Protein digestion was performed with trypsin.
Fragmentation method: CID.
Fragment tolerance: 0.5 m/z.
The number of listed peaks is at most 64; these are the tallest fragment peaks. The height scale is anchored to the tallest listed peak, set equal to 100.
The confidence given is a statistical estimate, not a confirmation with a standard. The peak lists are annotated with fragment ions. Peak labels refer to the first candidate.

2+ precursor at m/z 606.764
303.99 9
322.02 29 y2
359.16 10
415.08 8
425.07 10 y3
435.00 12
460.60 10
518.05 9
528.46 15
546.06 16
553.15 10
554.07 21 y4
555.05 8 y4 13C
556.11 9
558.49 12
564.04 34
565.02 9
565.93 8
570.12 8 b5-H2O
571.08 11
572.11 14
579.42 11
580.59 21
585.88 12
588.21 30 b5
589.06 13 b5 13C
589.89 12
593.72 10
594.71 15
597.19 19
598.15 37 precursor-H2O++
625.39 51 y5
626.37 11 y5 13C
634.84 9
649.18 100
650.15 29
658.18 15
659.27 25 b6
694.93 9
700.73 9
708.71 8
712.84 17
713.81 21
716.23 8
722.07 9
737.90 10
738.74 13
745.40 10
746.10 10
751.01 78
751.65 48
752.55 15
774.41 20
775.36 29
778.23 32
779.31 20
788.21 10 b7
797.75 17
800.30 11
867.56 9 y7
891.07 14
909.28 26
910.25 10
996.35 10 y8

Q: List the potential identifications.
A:
  SEEELAECFR (99%)

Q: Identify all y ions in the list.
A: y2, y3, y4, y5, y7 and y8.

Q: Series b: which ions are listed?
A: b5, b6 and b7.

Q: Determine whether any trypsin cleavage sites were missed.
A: No missed sites.

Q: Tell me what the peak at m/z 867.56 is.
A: The peak at m/z 867.56 is assigned to y7, which represents the last 7 residues (ELAECFR), charge 1+.